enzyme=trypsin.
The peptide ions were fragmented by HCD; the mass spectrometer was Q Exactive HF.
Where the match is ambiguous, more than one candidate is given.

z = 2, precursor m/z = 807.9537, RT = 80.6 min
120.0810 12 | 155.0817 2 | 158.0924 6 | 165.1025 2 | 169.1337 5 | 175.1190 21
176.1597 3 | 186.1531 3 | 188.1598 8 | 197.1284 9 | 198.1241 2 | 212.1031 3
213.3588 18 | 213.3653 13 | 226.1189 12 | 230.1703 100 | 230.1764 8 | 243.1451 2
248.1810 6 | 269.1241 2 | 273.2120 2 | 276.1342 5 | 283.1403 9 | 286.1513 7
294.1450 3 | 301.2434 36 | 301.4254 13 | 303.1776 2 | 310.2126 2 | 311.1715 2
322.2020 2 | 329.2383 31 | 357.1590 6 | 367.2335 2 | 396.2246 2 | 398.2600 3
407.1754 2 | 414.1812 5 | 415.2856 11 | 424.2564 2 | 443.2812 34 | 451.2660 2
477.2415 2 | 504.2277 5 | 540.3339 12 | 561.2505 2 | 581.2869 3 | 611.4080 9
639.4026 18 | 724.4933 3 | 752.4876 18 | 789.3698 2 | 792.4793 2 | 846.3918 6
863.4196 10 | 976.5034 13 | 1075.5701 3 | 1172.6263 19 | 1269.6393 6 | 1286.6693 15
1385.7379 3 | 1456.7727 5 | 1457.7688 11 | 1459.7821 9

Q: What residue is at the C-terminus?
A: Residue: arginine (R).

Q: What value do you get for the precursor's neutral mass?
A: (m/z − 1.00728) × 2 = 1613.893 Da.

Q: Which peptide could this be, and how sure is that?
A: (tmt)-VNPVLGPQMFQR, probability 0.99

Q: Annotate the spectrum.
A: 175.1190 (y(1)), 303.1776 (y(2)), 581.2869 (y(4)), 863.4196 (y(7)), 976.5034 (y(8)), 1075.5701 (y(9)), 1172.6263 (y(10)), 1286.6693 (y(11)), 329.2383 (b(1)), 443.2812 (b(2)), 540.3339 (b(3)), 639.4026 (b(4)), 752.4876 (b(5)), 158.0924 (y(1)-NH3), 286.1513 (y(2)-NH3), 789.3698 (y(6)-NH3), 846.3918 (y(7)-NH3), 1269.6393 (y(11)-NH3), 792.4793 (b(6)-NH3), 301.2434 (a(1)), 415.2856 (a(2)), 611.4080 (a(4)), 724.4933 (a(5)), 155.0817 (internal GP), 169.1337 (internal PV-CO), 197.1284 (internal PV), 198.1241 (internal PQ-CO), 212.1031 (internal NP), 226.1189 (internal PQ), 276.1342 (internal FQ), 283.1403 (internal GPQ), 310.2126 (internal PVL), 311.1715 (internal NPV), 357.1590 (internal PQM), 367.2335 (internal PVLG), 396.2246 (internal LGPQ), 407.1754 (internal QMF), 414.1812 (internal GPQM), 424.2564 (internal NPVL), 504.2277 (internal PQMF), 120.0810 (immonium F), 230.1703 (whole tag)

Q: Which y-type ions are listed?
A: y1, y2, y4, y7, y8, y9, y10 and y11.

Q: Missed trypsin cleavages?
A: Count: 0.